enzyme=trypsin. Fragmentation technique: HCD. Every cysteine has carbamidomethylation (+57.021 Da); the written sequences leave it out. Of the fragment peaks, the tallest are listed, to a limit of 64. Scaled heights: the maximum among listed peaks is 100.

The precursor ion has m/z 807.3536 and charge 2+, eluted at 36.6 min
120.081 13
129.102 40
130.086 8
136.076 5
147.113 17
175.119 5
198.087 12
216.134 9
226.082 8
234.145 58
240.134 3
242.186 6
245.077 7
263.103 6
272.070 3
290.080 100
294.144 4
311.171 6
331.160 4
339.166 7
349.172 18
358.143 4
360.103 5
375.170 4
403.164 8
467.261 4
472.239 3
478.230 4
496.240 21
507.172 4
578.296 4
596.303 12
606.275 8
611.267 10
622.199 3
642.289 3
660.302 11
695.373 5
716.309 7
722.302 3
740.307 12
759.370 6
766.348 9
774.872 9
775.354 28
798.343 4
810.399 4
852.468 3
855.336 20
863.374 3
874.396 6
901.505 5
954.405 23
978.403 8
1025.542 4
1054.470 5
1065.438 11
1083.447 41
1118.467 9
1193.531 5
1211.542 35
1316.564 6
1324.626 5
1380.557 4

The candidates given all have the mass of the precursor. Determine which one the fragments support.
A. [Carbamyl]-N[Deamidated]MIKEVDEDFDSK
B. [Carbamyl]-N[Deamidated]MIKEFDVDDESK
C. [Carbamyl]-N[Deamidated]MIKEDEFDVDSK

Result: A, [Carbamyl]-N[Deamidated]MIKEVDEDFDSK.

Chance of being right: 0.99
Peaks accounted for: 147.113 -> y1; 234.145 -> y2; 349.172 -> y3; 496.240 -> y4; 611.267 -> y5; 740.307 -> y6; 855.336 -> y7; 954.405 -> y8; 1083.447 -> y9; 1211.542 -> y10; 606.275 -> y10^2; 1324.626 -> y11; 290.080 -> b2; 403.164 -> b3; 660.302 -> b5; 759.370 -> b6; 874.396 -> b7; 1118.467 -> b9; 1380.557 -> b11; 129.102 -> y1-18; 130.086 -> y1-17; 216.134 -> y2-18; 331.160 -> y3-18; 478.230 -> y4-18; 722.302 -> y6-18; 1065.438 -> y9-18; 1193.531 -> y10-18; 272.070 -> b2-18; 642.289 -> b5-18; 375.170 -> a3; 798.343 -> p-18^2; 242.186 -> int. IK; 245.077 -> int. DE; 263.103 -> int. DF; 360.103 -> int. DED; 472.239 -> int. KEVD; 507.172 -> int. DEDF; 120.081 -> imm F